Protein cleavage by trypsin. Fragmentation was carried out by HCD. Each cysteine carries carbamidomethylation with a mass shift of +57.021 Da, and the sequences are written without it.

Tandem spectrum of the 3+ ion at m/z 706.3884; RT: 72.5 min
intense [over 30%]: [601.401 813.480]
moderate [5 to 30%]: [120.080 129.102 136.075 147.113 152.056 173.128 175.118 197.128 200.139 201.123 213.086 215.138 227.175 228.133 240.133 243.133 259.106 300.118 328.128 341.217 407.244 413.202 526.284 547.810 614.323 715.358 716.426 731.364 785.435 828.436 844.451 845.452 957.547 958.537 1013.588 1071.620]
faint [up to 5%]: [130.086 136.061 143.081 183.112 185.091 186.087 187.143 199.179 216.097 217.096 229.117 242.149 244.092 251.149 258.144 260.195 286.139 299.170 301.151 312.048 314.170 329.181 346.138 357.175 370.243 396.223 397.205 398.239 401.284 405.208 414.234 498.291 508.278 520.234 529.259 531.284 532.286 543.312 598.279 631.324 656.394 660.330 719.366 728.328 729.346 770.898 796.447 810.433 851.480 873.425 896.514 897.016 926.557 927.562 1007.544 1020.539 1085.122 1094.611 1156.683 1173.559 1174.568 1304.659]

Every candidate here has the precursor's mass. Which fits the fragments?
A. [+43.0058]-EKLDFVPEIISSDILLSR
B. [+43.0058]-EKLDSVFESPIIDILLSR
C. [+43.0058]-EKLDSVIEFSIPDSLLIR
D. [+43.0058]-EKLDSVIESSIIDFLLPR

C, which is [+43.0058]-EKLDSVIEFSIPDSLLIR. The counts of b and y ions that match are 7 for A, 7 for B, 14 for C and 6 for D.

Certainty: high
Fragment matches:
| m/z | ion |
|---|---|
| 120.08 | immonium F |
| 175.12 | y1 |
| 300.12 | internal PDS |
| 301.15 | b2 |
| 396.22 | b3-H2O |
| 397.21 | b3-NH3 |
| 398.24 | y7-H2O^2+ |
| 401.28 | y3 |
| 407.24 | y7^2+ |
| 413.20 | internal SIPD |
| 414.23 | b3 |
| 498.29 | y9-H2O^2+ |
| 526.28 | internal PDSLL |
| 529.26 | b4 |
| 598.28 | b5-H2O |
| 601.40 | y5 |
| 715.36 | b6 |
| 716.43 | y6 |
| 796.45 | y7-NH3 |
| 810.43 | b7-H2O |
| 813.48 | y7 |
| 828.44 | b7 |
| 926.56 | y8 |
| 927.56 | y8 M+1 |
| 1013.59 | y9 |
| 1173.56 | b10-H2O |
| 1174.57 | b10-NH3 |
| 1304.66 | b11 |